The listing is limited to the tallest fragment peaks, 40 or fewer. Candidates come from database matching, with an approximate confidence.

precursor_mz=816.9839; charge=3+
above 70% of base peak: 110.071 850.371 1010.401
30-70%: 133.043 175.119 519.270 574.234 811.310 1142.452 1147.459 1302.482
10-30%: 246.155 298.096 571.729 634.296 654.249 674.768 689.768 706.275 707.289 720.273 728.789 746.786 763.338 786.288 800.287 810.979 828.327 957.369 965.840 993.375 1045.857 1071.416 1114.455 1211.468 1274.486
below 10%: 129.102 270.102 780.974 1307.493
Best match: C(+39.99)GEVRNEENAC(+57.02)HC(+57.02)SEDC(+57.02)LAR
Conf.: likely
Annotated peaks:
110.071,imm. H
133.043,imm. C(cam)
175.119,y1
246.155,y2
270.102,internal-C(+57.02)H-CO
298.096,internal-C(+57.02)H
519.270,y4
571.729,b10++
574.234,y9++
634.296,y5
654.249,y10++
689.768,y11++
707.289,y17+++
720.273,b12++
746.786,y12++
763.338,y6
800.287,b13++
810.979,parent-H2O+++
811.310,y13++
828.327,b7
850.371,y7
957.369,b8
965.840,b16++
993.375,y8-NH3
1010.401,y8
1045.857,b17++
1071.416,b9
1114.455,a10
1142.452,b10
1147.459,y9
1274.486,a11
1302.482,b11
1307.493,y10

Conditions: Sampled organism(s): Homo sapiens. Peptides were produced with trypsin as the protease. Note that the data were acquired on Q Exactive with HCD fragmentation.